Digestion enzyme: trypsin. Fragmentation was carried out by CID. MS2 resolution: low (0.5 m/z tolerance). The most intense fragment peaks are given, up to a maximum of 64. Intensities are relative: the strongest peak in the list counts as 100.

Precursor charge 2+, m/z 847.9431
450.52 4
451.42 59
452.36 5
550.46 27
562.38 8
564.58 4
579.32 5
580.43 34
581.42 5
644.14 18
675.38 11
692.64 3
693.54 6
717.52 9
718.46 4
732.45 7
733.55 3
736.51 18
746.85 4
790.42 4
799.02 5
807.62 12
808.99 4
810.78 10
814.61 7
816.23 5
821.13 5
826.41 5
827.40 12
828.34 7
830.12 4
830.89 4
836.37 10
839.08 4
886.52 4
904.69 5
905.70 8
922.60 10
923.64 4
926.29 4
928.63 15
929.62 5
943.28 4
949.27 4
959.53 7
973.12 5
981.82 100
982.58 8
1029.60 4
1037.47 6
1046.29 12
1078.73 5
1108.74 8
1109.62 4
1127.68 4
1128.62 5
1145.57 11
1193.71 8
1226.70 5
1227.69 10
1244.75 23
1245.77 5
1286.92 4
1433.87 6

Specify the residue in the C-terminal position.
Lysine, K.

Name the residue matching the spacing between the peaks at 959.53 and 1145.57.
Peak-to-peak difference 186.04; matches tryptophan (W), residue mass 186.08.

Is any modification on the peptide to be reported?
Yes (a TMTpro tag on K11).

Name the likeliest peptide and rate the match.
- DSWLDNIDWVK[+304.2071] [99%]

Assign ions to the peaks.
451.42 y1, 550.46 y2, 736.51 y3, 1078.73 y6, 1193.71 y7, 959.53 b8, 1145.57 b9, 1244.75 b10, 826.41 b7-H2O, 827.40 b7-NH3, 1127.68 b9-H2O, 1128.62 b9-NH3, 1226.70 b10-H2O, 1227.69 b10-NH3, 839.08 parent-H2O^2, 452.36 y1+i, 828.34 b7-NH3+i, 1245.77 b10+i